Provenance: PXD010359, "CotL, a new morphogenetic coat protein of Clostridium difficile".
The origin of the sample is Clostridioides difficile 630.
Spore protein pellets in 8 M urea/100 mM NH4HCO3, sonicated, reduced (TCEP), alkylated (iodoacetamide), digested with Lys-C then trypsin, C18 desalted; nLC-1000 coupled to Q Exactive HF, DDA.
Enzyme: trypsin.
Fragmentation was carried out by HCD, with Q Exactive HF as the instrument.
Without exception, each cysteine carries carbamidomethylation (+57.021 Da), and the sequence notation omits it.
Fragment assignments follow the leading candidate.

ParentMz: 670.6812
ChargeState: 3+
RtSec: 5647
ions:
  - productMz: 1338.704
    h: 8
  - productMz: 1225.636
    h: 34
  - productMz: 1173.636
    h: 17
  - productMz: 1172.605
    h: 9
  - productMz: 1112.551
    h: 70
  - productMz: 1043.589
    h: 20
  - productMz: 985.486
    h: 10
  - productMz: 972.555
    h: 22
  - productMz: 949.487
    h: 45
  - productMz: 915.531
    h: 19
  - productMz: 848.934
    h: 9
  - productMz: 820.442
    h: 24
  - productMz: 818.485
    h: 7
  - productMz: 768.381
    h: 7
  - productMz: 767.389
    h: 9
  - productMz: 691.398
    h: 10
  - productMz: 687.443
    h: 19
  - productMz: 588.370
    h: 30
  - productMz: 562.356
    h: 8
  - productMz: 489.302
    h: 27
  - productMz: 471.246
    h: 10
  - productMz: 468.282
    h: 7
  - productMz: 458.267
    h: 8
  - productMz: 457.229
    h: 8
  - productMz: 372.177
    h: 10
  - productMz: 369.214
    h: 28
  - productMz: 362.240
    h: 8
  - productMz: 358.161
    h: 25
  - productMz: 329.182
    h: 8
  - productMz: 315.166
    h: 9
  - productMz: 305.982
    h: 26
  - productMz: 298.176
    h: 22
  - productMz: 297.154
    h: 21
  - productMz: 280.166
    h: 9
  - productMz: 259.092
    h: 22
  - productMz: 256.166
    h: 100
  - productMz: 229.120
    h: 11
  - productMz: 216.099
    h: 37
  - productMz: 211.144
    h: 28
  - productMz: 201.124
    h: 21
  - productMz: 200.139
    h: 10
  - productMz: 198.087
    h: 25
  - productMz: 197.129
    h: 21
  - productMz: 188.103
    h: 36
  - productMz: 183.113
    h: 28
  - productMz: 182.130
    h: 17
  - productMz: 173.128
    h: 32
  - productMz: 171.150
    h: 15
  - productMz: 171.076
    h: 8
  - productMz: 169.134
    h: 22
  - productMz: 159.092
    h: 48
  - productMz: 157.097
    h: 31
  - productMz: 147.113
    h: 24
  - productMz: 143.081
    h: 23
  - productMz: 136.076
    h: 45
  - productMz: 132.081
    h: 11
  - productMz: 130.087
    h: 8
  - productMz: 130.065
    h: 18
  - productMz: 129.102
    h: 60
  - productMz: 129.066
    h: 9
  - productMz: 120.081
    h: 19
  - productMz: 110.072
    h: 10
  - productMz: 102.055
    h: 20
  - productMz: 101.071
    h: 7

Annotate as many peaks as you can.
102.055 imm. E | 129.102 y1-H2O | 130.087 y1-NH3 | 136.076 imm. Y | 147.113 y1 | 188.103 a2 | 198.087 b2-H2O | 216.099 b2 | 297.154 b3-H2O | 315.166 b3 | 358.161 internal VEE | 362.240 y3 | 372.177 internal EEL | 457.229 internal VVEE | 471.246 internal VEEL | 562.356 y5 | 691.398 y6 | 767.389 b7-H2O | 768.381 b7-NH3 | 820.442 y7 | 949.487 y8 | 1112.551 y9 | 1225.636 y10 | 1338.704 y11

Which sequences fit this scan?
NTVVEELLYEEESLSKK - 99%
Looks chimeric with: GVVIPVTAVEAGPMVVTQIK, charge 3, m/z 670.06; its peaks: 157.097 b2 | 256.166 b3 | 489.302 y4 | 588.370 y5 | 687.443 y6 | 818.485 y7 | 915.531 y8 | 972.555 y9 | 1043.589 y10